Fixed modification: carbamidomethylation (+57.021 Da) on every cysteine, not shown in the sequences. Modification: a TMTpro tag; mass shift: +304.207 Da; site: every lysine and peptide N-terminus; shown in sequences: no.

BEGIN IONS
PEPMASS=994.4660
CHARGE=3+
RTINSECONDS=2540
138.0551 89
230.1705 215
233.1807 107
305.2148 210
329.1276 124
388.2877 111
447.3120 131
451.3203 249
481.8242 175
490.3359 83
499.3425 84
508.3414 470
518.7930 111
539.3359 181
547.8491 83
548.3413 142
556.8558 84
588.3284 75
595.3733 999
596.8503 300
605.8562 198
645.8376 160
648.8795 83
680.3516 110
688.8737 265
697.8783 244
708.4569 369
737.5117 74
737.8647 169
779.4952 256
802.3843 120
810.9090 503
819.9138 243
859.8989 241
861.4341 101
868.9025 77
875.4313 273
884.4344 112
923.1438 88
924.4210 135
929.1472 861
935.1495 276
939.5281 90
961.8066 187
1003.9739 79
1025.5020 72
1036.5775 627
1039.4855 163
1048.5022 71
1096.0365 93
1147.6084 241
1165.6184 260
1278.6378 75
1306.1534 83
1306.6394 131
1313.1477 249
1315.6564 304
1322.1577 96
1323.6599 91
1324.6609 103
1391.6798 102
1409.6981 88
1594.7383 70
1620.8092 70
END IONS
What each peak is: 451.3203 (y1 +K) | 508.3414 (y2 +G) | 595.3733 (y3 +S) | 708.4569 (y4 +I) | 779.4952 (y5 +A) | 939.5281 (y6 +C) | 1036.5775 (y7 +P) | 518.7930 (y7++) | 1165.6184 (y8 +E) | 1409.6981 (y10 +ED) | 737.5117 (b1 +K) | 447.3120 (b2++ +R) | 588.3284 (b4++ +S[Phospho]D) | 645.8376 (b5++ +D) | 1147.6084 (y8-H2O) | 1391.6798 (y10-H2O) | 481.8242 (b3-H3PO4++) | 539.3359 (b4-H3PO4++) | 596.8503 (b5-H3PO4++) | 680.3516 (b6-H3PO4++) | 737.8647 (b7-H3PO4++) | 802.3843 (b8-H3PO4++) | 859.8989 (b9-H3PO4++) | 924.4210 (b10-H3PO4++) | 961.8066 (p-H3PO4+++) | 329.1276 (internal PCA) | 305.2148 (tag ion)
Putative IDs:
1. KRS[Phospho]DDS[Phospho]DEDEPCAISGK (0.99)
Precursor error: +1.8 ppm
Intensity explained: 51%
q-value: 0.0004
Source protein: Rho GTPase-activating protein 7 (DLC1, Q96QB1)
Protein's organism: Homo sapiens
Measured neutral mass: 2980.376 Da
Order taken from the database: S3-D4, S6-D7, E8-D9

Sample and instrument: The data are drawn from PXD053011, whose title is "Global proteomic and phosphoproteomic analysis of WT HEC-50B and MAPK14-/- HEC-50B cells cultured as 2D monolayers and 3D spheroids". The analysed material came from Homo sapiens. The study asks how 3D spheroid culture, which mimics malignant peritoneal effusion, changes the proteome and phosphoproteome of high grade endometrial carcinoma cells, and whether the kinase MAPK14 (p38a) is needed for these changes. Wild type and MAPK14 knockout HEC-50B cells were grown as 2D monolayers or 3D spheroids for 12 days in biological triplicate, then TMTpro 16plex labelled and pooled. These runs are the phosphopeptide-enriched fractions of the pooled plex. Sample details: strain: HEC-50B; material: cells; time: 12 days culture; extract: phosphopeptides (Fe-NTA enrichment); mixed conditions: wild type and MAPK14 knockout, 2D monolayer and 3D spheroid; fraction: 2. Digested with trypsin. Mass spectrometer Orbitrap Exploris 480, fragmentation HCD.